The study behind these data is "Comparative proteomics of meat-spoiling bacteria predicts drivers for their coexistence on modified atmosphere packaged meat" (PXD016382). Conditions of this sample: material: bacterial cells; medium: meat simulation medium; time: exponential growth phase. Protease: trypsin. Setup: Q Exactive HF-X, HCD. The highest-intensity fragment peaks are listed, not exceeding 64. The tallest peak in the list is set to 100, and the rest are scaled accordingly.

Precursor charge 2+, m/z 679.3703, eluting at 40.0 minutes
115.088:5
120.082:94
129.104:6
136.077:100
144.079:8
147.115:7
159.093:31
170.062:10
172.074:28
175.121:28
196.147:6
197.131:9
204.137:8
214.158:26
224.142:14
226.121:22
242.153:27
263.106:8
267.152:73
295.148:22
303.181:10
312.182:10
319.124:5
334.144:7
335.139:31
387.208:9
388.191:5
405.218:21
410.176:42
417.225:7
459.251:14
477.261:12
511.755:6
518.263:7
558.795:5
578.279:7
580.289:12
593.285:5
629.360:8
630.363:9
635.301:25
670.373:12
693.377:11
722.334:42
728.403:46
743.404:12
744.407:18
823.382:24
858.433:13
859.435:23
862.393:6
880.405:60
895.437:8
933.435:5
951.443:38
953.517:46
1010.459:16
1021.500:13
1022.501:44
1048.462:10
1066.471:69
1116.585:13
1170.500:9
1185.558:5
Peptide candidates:
#1 QLYPQPINAEGK: almost certain
Error: +16.4 ppm; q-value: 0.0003
Marked peaks: 129.104 = y1-H2O+ | 136.077 = imm(Y) | 147.115 = y1+ | 204.137 = y2+ | 214.158 = a2+ | 224.142 = b2-H2O+ | 242.153 = b2+ | 387.208 = b3-H2O+ | 388.191 = b3-NH3+ | 405.218 = b3+ | 477.261 = y9++ | 518.263 = y5+ | 558.795 = y10++ | 728.403 = y7+ | 953.517 = y9+ | 1116.585 = y10+
Probable co-eluting peptide: NGYYDNGIFHR (2+, m/z 678.32): 172.074 = b2+ | 175.121 = y1+ | 312.182 = y2+ | 335.139 = b3+ | 459.251 = y3+ | 629.360 = y5+ | 743.404 = y6+ | 858.433 = y7+ | 1021.500 = y8+